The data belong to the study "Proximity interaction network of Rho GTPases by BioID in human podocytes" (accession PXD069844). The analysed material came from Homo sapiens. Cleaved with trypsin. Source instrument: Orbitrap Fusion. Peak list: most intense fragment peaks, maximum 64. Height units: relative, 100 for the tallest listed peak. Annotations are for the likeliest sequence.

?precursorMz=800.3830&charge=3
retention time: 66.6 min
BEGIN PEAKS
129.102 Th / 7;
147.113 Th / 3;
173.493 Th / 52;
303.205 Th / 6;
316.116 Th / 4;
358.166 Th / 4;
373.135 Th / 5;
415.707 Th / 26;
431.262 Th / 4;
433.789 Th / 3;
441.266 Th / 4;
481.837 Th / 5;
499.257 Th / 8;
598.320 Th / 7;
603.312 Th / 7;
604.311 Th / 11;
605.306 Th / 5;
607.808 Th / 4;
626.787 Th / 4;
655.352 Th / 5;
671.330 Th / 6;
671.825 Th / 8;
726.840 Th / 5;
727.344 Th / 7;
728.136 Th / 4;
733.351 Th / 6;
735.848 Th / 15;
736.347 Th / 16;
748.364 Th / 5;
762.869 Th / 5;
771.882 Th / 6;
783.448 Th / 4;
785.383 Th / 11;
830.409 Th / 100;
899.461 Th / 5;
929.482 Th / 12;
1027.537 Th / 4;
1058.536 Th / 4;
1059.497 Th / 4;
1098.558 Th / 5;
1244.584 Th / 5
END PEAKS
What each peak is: 129.102: a1; 147.113: y1; 316.116: internal-EAD; 358.166: internal-DLE; 415.707: y9(2+); 604.311: y7; 671.330: b13(2+); 726.840: b14-H2O(2+); 727.344: b14-NH3(2+); 733.351: y8; 735.848: b14(2+); 736.347: b14(2+)+i; 748.364: y23(3+); 785.383: b7; 830.409: y9; 929.482: y10; 1058.536: y11; 1098.558: b10; 1244.584: y13
Sequences that fit:
1. (+27.99)-KKGQEADLEAGGEEVPEANGSAGK 0.35